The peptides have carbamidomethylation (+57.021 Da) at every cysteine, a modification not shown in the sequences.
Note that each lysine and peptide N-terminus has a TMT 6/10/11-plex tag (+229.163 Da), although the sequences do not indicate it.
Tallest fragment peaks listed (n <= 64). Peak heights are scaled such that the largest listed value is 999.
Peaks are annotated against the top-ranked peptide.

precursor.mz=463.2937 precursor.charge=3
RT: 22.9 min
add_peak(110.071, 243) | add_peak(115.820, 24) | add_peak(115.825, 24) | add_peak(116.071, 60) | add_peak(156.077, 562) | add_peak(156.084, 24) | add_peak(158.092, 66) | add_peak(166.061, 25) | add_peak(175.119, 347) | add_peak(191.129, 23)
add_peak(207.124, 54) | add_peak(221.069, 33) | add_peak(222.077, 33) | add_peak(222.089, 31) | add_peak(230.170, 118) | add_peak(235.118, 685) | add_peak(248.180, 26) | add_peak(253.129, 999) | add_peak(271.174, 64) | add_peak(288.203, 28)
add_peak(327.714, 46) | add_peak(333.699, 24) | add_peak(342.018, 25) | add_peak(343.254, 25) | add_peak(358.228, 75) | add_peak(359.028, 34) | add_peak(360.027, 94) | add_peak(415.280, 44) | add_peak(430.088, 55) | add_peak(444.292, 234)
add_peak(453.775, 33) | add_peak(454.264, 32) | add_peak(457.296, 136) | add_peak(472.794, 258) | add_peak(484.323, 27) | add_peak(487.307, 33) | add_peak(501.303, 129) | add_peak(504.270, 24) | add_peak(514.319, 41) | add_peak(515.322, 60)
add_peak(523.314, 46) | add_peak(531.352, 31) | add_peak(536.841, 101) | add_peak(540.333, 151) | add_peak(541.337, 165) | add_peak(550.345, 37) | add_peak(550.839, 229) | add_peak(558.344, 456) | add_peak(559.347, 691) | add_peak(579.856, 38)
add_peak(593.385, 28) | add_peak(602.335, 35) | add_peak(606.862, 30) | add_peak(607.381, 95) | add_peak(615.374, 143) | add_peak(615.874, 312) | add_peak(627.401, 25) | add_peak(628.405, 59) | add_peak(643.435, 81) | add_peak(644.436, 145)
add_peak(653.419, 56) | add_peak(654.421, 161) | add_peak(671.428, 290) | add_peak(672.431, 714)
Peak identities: y1 at 175.119 | y2 at 288.203 | y4 at 444.292 | y7++ at 523.314 | b1 at 343.254 | b3++ at 415.280 | b4++ at 472.794 | b5++ at 501.303 | b6++ at 550.839 | b7++ at 607.381 | y1-NH3 at 158.092 | y2-NH3 at 271.174 | intact tag at 230.170
Top candidate: IKEDGVLR (0.99)
Molecular formula: C56[13C]8H112N14[15N]2O17 | Calculated mass: 1386.8600 Da | Precursor mass error: -0.6 ppm | Share of listed intensity explained: 19% | Neutral mass: 1386.859 Da | Order not shown by the fragments: K2-E3

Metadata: In terms of species, the sample is from Oceanidesulfovibrio marinus. Sample details: run type: fraction series; strain: CS1; material: cells. Digestion of the proteins employed trypsin. Instrument: Q Exactive Plus (fragmentation by HCD).